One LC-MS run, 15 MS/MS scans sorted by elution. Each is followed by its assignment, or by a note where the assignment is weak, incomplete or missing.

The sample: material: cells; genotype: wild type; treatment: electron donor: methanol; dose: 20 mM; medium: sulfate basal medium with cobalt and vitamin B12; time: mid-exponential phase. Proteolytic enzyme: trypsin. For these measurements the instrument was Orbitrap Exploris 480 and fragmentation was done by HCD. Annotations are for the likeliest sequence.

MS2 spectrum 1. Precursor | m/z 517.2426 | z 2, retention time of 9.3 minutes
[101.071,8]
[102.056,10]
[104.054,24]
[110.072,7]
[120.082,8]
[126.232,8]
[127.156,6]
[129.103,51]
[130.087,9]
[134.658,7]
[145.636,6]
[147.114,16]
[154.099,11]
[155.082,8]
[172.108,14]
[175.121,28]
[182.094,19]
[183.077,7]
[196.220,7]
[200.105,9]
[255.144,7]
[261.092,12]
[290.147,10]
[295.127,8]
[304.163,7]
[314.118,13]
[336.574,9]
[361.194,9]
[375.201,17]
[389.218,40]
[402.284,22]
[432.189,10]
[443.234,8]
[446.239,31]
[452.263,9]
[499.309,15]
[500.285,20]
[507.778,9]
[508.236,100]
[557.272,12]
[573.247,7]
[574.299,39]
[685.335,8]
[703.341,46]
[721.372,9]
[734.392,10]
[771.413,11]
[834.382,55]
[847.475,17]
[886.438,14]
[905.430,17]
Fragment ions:
| m/z | ion |
|---|---|
| 175.12 | y1 +R |
| 304.16 | y2 +E |
| 375.20 | y3 +A |
| 446.24 | y4 +A |
| 574.30 | y5 +Q |
| 703.34 | y6 +E |
| 834.38 | y7 +M |
| 200.11 | b2 +QA |
| 557.27 | y5-17 |
| 685.34 | y6-18 |
| 182.09 | b2-18 |
| 183.08 | b2-17 |
| 314.12 | b3-17 |
| 101.07 | a1 |
| 172.11 | a2 |
| 508.24 | prec-18^2 |
| 261.09 | internal ME |
| 102.06 | imm(E) |
| 104.05 | imm(M) |
Suggested sequence: QAMEQAAER (confidence 0.99)
Molecular formula: C40H68N14O16S; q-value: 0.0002

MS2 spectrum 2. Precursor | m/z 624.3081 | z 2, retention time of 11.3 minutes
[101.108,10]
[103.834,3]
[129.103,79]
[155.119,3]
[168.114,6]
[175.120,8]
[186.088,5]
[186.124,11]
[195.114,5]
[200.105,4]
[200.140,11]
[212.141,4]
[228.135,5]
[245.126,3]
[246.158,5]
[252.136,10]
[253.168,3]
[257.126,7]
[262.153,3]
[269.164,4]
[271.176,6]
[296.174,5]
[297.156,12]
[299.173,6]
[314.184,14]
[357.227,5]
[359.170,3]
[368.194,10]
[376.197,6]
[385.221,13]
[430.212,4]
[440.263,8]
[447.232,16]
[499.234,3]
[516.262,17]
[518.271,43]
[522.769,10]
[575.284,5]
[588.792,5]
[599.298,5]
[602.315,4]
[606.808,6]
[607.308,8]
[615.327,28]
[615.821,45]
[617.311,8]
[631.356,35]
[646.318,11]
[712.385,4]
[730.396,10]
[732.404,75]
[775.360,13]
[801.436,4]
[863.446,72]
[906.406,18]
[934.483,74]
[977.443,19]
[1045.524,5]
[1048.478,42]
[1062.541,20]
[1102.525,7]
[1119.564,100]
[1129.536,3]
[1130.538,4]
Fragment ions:
| m/z | ion |
|---|---|
| 175.12 | y1 +R |
| 246.16 | y2 +A |
| 575.28 | y5 +AEE |
| 646.32 | y6 +A |
| 775.36 | y7 +E |
| 906.41 | y8 +M |
| 977.44 | y9 +A |
| 1048.48 | y10 +A |
| 588.79 | y11^2 +K |
| 200.14 | b2 +AK |
| 271.18 | b3 +A |
| 253.17 | b3-18 |
| 101.11 | imm(K) |
Suggested sequence: AKAAMEAAEEAR (confidence 0.90)
Molecular formula: C50H86N16O19S; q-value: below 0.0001
Further peaks fit a co-eluting peptide: KGQAMTIAANSR, charge 2, m/z 624.34; its peaks: b2 186.12, y2 262.15, b3 314.18, y3 376.20, b4 385.22, y4 447.23, b5 516.26, y5 518.27, b6 617.31, y6 631.36, b7 730.40, y7 732.40, b8 801.44, y8 863.45, y9 934.48, y10 1062.54, y11 1119.56

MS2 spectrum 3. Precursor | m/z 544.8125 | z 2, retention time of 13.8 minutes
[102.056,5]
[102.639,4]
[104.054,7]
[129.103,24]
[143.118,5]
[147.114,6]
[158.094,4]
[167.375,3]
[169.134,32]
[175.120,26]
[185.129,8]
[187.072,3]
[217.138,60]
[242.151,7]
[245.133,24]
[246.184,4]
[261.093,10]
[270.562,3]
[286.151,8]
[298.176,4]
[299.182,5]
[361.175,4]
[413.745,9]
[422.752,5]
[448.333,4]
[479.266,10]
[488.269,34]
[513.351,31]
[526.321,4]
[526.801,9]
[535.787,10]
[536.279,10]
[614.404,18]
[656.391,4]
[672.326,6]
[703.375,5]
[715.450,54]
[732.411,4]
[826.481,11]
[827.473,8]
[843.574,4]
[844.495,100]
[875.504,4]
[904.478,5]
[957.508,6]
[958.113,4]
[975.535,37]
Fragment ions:
| m/z | ion |
|---|---|
| 175.12 | y1 +R |
| 513.35 | y4 +PLK |
| 614.40 | y5 +T |
| 715.45 | y6 +T |
| 844.50 | y7 +E |
| 422.75 | y7^2 |
| 975.54 | y8 +M |
| 488.27 | y8^2 |
| 245.13 | b2 +IM |
| 158.09 | y1-17 |
| 826.48 | y7-18 |
| 827.47 | y7-17 |
| 413.75 | y7-18^2 |
| 479.27 | y8-18^2 |
| 217.14 | a2 |
| 261.09 | internal ME |
| 102.06 | imm(E) |
| 104.05 | imm(M) |
Suggested sequence: IMETTPLKR (confidence 0.99)
Molecular formula: C47H85N13O14S; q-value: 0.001

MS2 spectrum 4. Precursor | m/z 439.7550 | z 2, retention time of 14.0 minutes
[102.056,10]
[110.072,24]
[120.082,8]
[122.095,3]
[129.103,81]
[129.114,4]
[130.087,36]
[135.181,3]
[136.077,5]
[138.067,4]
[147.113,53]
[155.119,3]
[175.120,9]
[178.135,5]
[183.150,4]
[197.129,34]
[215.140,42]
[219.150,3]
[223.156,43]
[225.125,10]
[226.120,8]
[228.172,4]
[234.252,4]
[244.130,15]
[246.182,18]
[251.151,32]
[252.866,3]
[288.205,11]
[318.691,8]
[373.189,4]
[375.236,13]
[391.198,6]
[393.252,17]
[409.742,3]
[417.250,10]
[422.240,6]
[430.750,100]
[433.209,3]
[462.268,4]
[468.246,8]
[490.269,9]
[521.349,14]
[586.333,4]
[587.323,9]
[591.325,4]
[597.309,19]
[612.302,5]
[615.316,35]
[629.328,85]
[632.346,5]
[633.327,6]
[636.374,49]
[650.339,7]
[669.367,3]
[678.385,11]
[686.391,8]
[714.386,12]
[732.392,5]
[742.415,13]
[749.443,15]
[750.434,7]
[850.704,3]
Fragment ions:
| m/z | ion |
|---|---|
| 147.11 | y1 +K |
| 246.18 | y2 +V |
| 393.25 | y3 +F |
| 521.35 | y4 +K |
| 636.37 | y5 +D |
| 318.69 | y5^2 |
| 375.24 | y6^2 +I |
| 633.33 | b5 |
| 732.39 | b6 +V |
| 129.10 | y1-18 |
| 130.09 | y1-17 |
| 228.17 | y2-18 |
| 225.13 | b2-18 |
| 468.25 | b4-18 |
| 615.32 | b5-18 |
| 714.39 | b6-18 |
| 102.06 | a1 |
| 215.14 | a2 |
| 430.75 | prec-18^2 |
| 244.13 | internal DK |
| 391.20 | internal DKF |
| 490.27 | internal DKFV |
| 120.08 | imm(F) |
Suggested sequence: EIDKFVK (confidence 0.99)
Molecular formula: C41H67N9O12; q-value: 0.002

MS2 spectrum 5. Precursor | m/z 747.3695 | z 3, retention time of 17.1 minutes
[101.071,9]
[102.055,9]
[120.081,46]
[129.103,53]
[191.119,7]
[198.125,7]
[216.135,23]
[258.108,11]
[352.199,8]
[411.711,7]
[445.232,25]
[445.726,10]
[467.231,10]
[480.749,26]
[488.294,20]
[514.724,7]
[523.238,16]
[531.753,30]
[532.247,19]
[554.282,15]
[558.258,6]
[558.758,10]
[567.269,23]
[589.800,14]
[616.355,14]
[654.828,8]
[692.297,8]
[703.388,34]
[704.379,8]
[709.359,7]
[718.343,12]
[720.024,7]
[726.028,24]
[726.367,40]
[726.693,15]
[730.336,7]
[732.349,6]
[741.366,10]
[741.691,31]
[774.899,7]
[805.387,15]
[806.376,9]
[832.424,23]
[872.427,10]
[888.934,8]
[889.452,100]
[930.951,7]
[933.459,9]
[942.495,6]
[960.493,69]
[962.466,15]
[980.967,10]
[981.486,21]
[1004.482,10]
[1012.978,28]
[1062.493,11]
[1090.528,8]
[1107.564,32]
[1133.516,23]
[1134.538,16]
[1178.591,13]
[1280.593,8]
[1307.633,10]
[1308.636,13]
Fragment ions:
| m/z | ion |
|---|---|
| 488.29 | y4 |
| 616.36 | y5 +Q |
| 703.39 | y6 +S |
| 352.20 | y6^2 |
| 832.42 | y7 +E |
| 889.45 | y8 +G |
| 445.23 | y8^2 |
| 960.49 | y9 +A |
| 480.75 | y9^2 |
| 1107.56 | y10 +F |
| 554.28 | y10^2 |
| 1178.59 | y11 +A |
| 589.80 | y11^2 |
| 1307.63 | y12 +E |
| 718.34 | y13^2 +Q |
| 774.90 | y14^2 +L |
| 888.93 | y16^2 +NN |
| 962.47 | y17^2 +M(+15.99) |
| 1012.98 | y18^2 +T |
| 216.14 | b2 +SK |
| 692.30 | b6 |
| 805.39 | b7 +L |
| 933.46 | b8 +Q |
| 467.23 | b8^2 |
| 1062.49 | b9 +E |
| 531.75 | b9^2 |
| 1133.52 | b10 +A |
| 567.27 | b10^2 |
| 1280.59 | b11 +F |
| 129.10 | y1-18 |
| 872.43 | y8-17 |
| 1090.53 | y10-17 |
| 1004.48 | y18-17^2 |
| 198.13 | b2-18 |
| 523.24 | b9-17^2 |
| 558.26 | b10-18^2 |
| 558.76 | b10-17^2 |
| 726.03 | prec-64^3 |
| 741.37 | prec-18^3 |
| 741.69 | prec-17^3 |
| 258.11 | internal QE |
| 101.07 | imm(Q) |
| 102.06 | imm(E) |
| 120.08 | imm(F) |
| 726.37 | prec-64^3+i |
| 1308.64 | y12+i |
Suggested sequence: SKTM(+15.99)NNLQEAFAGESQANRK (confidence 0.99)
Molecular formula: C91H150N30O34S; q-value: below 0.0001

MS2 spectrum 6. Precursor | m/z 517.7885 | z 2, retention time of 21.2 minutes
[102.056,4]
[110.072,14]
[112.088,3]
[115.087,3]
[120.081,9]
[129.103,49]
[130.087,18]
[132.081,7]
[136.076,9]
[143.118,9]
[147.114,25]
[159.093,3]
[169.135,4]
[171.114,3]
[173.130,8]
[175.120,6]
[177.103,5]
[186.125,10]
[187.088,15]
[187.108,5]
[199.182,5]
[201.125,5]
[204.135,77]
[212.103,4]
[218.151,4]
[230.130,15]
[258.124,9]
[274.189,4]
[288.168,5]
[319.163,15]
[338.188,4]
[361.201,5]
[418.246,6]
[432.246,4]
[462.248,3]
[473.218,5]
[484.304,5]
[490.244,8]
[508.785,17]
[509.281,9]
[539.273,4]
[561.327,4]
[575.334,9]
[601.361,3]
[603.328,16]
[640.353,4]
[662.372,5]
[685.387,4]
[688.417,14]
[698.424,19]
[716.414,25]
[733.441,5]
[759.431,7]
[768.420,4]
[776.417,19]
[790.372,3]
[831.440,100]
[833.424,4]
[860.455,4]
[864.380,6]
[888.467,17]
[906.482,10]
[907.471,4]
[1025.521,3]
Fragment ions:
| m/z | ion |
|---|---|
| 147.11 | y1 +K |
| 204.14 | y2 +G |
| 319.16 | y3 +D |
| 432.25 | y4 +I |
| 361.20 | b3 +GFR |
| 490.24 | b4 +E |
| 603.33 | b5 +I |
| 716.41 | b6 +I |
| 831.44 | b7 +D |
| 888.47 | b8 +G |
| 129.10 | y1-18 |
| 130.09 | y1-17 |
| 186.13 | y2-18 |
| 187.11 | y2-17 |
| 187.09 | b2-18 |
| 473.22 | b4-17 |
| 177.10 | a2 |
| 462.25 | a4 |
| 575.33 | a5 |
| 688.42 | a6 |
| 508.79 | prec-18^2 |
| 102.06 | imm(E) |
| 112.09 | imm(R-17) |
| 120.08 | imm(F) |
Suggested sequence: GFREIIDGK (confidence 0.99)
Molecular formula: C46H75N13O14; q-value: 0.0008

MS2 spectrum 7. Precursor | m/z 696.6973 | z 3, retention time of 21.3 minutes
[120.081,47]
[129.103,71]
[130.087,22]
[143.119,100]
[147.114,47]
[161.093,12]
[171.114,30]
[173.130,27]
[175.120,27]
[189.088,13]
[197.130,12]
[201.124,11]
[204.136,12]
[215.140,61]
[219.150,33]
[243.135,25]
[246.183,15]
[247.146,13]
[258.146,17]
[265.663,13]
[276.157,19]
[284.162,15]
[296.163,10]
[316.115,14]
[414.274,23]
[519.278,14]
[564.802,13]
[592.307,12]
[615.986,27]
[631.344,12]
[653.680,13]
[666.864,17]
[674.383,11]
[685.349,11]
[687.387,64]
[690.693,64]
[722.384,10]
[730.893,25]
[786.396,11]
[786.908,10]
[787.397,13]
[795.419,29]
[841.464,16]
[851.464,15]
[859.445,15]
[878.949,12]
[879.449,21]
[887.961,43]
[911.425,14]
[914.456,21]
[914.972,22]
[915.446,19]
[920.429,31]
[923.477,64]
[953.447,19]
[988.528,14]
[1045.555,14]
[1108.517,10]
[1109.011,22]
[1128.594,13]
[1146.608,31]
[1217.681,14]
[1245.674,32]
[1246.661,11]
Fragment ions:
| m/z | ion |
|---|---|
| 175.12 | y1 +R |
| 265.66 | y4^2 +QAR |
| 631.34 | y10^2 |
| 666.86 | y11^2 +A |
| 730.89 | y12^2 +Q |
| 795.42 | y13^2 +E |
| 859.45 | y14^2 +Q |
| 887.96 | y15^2 +G |
| 592.31 | y15^3 |
| 923.48 | y16^2 +A |
| 615.99 | y16^3 |
| 653.68 | y17^3 +L |
| 243.14 | b2 +EL |
| 722.38 | y12-17^2 |
| 786.40 | y13-18^2 |
| 786.91 | y13-17^2 |
| 878.95 | y15-18^2 |
| 879.45 | y15-17^2 |
| 914.46 | y16-18^2 |
| 914.97 | y16-17^2 |
| 296.16 | b3-18 |
| 215.14 | a2 |
| 690.69 | prec-18^3 |
| 120.08 | imm(F) |
Suggested sequence: ELAGQEQALFAERDQARR (confidence 0.99)
Molecular formula: C87H142N30O30; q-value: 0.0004

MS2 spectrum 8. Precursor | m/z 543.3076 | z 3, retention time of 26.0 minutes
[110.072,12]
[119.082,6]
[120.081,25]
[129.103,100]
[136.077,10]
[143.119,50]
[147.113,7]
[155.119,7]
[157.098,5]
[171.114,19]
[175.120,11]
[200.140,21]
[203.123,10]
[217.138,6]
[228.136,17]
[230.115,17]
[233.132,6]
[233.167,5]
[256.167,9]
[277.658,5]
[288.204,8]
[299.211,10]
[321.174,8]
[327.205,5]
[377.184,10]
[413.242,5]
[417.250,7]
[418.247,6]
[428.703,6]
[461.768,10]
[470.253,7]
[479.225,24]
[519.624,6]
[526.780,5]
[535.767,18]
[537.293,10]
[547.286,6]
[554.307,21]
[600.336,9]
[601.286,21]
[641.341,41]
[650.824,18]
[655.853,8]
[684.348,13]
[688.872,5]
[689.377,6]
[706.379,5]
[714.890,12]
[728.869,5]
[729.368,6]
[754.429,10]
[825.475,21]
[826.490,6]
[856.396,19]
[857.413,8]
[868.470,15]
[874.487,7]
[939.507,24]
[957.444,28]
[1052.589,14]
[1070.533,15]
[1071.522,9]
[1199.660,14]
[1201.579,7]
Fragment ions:
| m/z | ion |
|---|---|
| 175.12 | y1 +R |
| 288.20 | y2 +L |
| 417.25 | y3 +E |
| 554.31 | y4 +H |
| 277.66 | y4^2 |
| 641.34 | y5 +S |
| 321.17 | y5^2 |
| 754.43 | y6 +I |
| 868.47 | y7 +N |
| 939.51 | y8 +A |
| 470.25 | y8^2 |
| 1052.59 | y9 +L |
| 1199.66 | y10 +F |
| 600.34 | y10^2 |
| 714.89 | y12^2 +TQ |
| 519.62 | y13^3 +K |
| 200.14 | b2 +AK |
| 874.49 | b8 |
| 655.85 | y11-17^2 |
| 706.38 | y12-17^2 |
| 377.18 | internal TQF |
| 110.07 | imm(H) |
| 120.08 | imm(F) |
Suggested sequence: AKTQFLANISHELR (confidence 0.99)
Molecular formula: C72H118N22O21; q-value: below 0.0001
Further peaks fit a co-eluting peptide: GLGVVMLTGDHEATAR, charge 3, m/z 542.95; its peaks: b2 171.11, b3 228.14, b4 327.21, y4 418.25, y5 547.29, y6 684.35, y8 856.40, y9 957.44, y10 1070.53, y11 1201.58

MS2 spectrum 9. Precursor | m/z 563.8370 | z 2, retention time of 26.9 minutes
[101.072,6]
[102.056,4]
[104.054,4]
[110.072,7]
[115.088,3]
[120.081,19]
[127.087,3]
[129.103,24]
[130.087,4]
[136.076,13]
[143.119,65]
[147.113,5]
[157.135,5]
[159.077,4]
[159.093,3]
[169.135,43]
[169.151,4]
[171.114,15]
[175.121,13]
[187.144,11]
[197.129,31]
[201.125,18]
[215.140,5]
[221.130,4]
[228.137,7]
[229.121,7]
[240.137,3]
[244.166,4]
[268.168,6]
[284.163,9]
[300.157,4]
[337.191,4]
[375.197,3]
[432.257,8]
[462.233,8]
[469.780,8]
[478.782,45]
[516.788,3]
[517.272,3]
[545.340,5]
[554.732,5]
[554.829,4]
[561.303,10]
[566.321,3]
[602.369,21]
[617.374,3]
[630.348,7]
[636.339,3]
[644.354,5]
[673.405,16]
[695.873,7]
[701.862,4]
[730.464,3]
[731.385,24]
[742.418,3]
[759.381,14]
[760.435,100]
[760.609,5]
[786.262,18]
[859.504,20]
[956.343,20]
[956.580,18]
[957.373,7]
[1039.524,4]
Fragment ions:
| m/z | ion |
|---|---|
| 175.12 | y1 +R |
| 432.26 | y4 +SIG |
| 545.34 | y5 +I |
| 602.37 | y6 +G |
| 673.41 | y7 +A |
| 760.44 | y8 +S |
| 859.50 | y9 +V |
| 478.78 | y10^2 +P |
| 171.11 | b2 +GI |
| 268.17 | b3 +P |
| 742.42 | y8-18 |
| 469.78 | y10-18^2 |
| 143.12 | a2 |
| 554.83 | prec-18^2 |
| 159.08 | internal SA |
| 169.14 | internal PV-28 |
| 197.13 | internal PV |
| 201.13 | internal IS |
| 284.16 | internal PVS |
Suggested sequence: GIPVSAGISIGR (confidence 0.99)
Molecular formula: C49H87N15O15; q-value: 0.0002

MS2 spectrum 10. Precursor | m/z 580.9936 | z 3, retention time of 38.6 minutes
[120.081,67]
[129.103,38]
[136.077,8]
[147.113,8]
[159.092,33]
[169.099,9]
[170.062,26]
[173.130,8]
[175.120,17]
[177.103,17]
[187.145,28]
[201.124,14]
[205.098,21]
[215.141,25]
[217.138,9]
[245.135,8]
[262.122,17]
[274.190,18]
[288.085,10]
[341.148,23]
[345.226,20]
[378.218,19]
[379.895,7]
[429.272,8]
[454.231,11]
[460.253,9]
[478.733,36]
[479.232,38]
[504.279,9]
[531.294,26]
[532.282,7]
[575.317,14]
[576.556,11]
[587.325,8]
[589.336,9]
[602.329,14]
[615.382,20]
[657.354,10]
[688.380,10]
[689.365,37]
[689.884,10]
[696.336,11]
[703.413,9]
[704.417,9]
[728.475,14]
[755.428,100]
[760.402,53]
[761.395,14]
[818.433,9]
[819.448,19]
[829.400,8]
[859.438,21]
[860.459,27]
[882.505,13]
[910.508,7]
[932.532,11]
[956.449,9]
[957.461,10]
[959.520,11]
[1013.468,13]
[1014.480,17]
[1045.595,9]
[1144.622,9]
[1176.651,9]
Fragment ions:
| m/z | ion |
|---|---|
| 175.12 | y1 +R |
| 345.23 | y3 +GL |
| 460.25 | y4 +D |
| 531.29 | y5 +A |
| 602.33 | y6 +A |
| 689.37 | y7 +S |
| 760.40 | y8 +A |
| 1144.62 | y12 |
| 215.14 | b2 +TI |
| 429.27 | b4 +LT |
| 882.51 | b9 |
| 187.15 | a2 |
| 575.32 | prec-17^3 |
| 341.15 | internal PAGD |
| 454.23 | internal PAGDI |
Suggested sequence: TILTPAGDIVASAADGLR (confidence 0.99)
Molecular formula: C75H129N21O26; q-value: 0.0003

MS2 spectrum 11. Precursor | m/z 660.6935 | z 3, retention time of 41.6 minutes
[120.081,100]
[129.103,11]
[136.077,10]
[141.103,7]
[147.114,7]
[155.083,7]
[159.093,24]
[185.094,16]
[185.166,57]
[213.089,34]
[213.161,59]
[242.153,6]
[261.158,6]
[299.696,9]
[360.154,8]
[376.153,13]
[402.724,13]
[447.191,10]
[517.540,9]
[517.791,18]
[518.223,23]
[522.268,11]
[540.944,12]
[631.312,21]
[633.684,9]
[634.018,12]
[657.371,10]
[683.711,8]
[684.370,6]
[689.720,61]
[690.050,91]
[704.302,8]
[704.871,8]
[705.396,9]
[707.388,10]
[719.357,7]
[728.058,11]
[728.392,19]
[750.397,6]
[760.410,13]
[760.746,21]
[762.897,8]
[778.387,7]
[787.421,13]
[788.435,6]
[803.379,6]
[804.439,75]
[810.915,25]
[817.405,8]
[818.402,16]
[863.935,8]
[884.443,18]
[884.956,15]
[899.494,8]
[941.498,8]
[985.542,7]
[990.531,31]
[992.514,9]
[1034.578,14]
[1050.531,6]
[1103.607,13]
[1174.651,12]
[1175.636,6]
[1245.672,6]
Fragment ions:
| m/z | ion |
|---|---|
| 147.11 | y1 +K |
| 261.16 | y2 +N |
| 522.27 | y4 +FN |
| 707.39 | y6 +GK |
| 804.44 | y7 +P |
| 402.72 | y7^2 |
| 1103.61 | y9 +LW |
| 1174.65 | y10 +A |
| 1245.67 | y11 +A |
| 704.87 | y12^2 +Y |
| 810.92 | y14^2 +PD |
| 540.94 | y14^3 |
| 884.44 | y15^2 +F |
| 213.16 | b2 +VL |
| 990.53 | b9 |
| 129.10 | y1-18 |
| 787.42 | y7-17 |
| 185.17 | a2 |
| 155.08 | internal PG |
| 185.09 | internal PD-28 |
| 213.09 | internal PD |
| 360.15 | internal FPD |
| 376.15 | internal PDY |
| 447.19 | internal PDYA |
| 518.22 | internal PDYAA |
| 631.31 | internal PDYAAL |
| 120.08 | imm(F) |
| 136.08 | imm(Y) |
| 159.09 | imm(W) |
Suggested sequence: VLFPDYAALWPGKFNNK (confidence 0.90)
Molecular formula: C97H138N22O23; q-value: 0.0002

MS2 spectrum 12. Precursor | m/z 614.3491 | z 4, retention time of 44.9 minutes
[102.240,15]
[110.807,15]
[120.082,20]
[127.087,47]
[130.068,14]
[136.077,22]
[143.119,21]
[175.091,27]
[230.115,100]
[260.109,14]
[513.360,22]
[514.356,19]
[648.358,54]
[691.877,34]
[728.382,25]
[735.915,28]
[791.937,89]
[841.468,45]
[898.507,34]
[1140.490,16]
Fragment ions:
| m/z | ion |
|---|---|
| 513.36 | y4 |
| 648.36 | y11^2 |
| 691.88 | y12^2 +S |
| 791.94 | y14^2 +SL |
| 841.47 | y15^2 +V |
| 260.11 | b3 +AMG |
| 175.09 | a2 |
| 120.08 | imm(F) |
Suggested sequence: AMGLSSLLVSLSPMHNGFVPLRK (confidence 0.90)
Molecular formula: C110H184N30O29S2; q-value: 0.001

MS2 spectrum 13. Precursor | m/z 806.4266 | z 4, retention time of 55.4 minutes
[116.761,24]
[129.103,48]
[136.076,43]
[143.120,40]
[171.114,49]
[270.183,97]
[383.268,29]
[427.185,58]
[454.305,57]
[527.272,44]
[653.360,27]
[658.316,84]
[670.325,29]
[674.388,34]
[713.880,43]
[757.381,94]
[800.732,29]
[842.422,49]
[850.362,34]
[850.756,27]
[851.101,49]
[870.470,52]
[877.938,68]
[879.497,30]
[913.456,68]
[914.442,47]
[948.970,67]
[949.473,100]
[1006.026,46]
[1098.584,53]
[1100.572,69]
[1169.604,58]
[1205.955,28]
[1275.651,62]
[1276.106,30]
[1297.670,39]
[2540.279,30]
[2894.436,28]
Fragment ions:
| m/z | ion |
|---|---|
| 527.27 | y5 |
| 658.32 | y6 +M |
| 757.38 | y7 +V |
| 870.47 | y8 +I |
| 1098.58 | y10 +DL |
| 1169.60 | y11 +A |
| 1297.67 | y12 +Q |
| 842.42 | y15^2 +EEQ |
| 877.94 | y16^2 +A |
| 913.46 | y17^2 +A |
| 948.97 | y18^2 +A |
| 171.11 | b2 +GL |
| 270.18 | b3 +V |
| 383.27 | b4 +L |
| 454.31 | b5 +A |
| 674.39 | b7 +GY |
| 1100.57 | b11 |
| 143.12 | a2 |
| 427.19 | internal PAEE |
| 136.08 | imm(Y) |
| 949.47 | y18^2+i |
Suggested sequence: GLVLAGYPAEEILAAAEEQQADLIVMGTHGR (confidence 0.99)
Molecular formula: C141H228N38O46S; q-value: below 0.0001

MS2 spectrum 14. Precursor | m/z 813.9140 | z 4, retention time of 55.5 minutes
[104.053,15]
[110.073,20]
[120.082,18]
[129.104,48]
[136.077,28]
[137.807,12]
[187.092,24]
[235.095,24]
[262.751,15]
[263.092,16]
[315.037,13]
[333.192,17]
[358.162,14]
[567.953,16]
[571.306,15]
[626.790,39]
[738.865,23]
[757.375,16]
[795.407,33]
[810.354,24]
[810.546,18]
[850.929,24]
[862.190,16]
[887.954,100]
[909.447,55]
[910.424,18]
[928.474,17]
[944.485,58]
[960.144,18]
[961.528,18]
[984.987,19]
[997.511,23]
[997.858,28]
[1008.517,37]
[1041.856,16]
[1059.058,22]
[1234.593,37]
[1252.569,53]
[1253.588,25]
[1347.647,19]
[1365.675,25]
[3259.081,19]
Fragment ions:
| m/z | ion |
|---|---|
| 333.19 | y2 +WK |
| 571.31 | y4 +TH |
| 757.38 | y6 +GE |
| 1234.59 | y10 |
| 1347.65 | y11 +L |
| 738.87 | y12^2 +E |
| 795.41 | y13^2 +L |
| 887.95 | y15^2 +GQ |
| 944.49 | y16^2 +L |
| 997.51 | y25^3 |
| 263.09 | b2 +MM |
| 810.35 | b6 |
| 909.45 | b7 +V |
| 1008.52 | b8 +V |
| 1252.57 | b10 +ED |
| 626.79 | b10^2 |
| 1365.68 | b11 +L |
| 928.47 | b24^3 |
| 129.10 | y1-18 |
| 850.93 | y14-17^2 |
| 358.16 | b3-18 |
| 235.10 | a2 |
| 104.05 | imm(M) |
| 110.07 | imm(H) |
| 120.08 | imm(F) |
| 136.08 | imm(Y) |
Suggested sequence: MMIDRYVVEDLLGQLELSFKDGETHWK (confidence 0.99)
Molecular formula: C146H226N36O44S2; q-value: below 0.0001

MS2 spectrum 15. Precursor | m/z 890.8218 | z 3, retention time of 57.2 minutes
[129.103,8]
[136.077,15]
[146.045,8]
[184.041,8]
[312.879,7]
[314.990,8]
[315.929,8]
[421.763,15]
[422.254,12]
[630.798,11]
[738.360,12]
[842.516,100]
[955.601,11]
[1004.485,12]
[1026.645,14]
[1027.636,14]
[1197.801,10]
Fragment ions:
| m/z | ion |
|---|---|
| 842.52 | y7 |
| 421.76 | y7^2 |
| 955.60 | y8 +I |
| 1026.65 | y9 +A |
| 1004.49 | b8 |
| 630.80 | b11^2 +QAG |
| 129.10 | y1-18 |
| 136.08 | imm(Y) |
Suggested sequence: TIHDLFNYQAGVDVAAIPPLLQFK (confidence 0.60)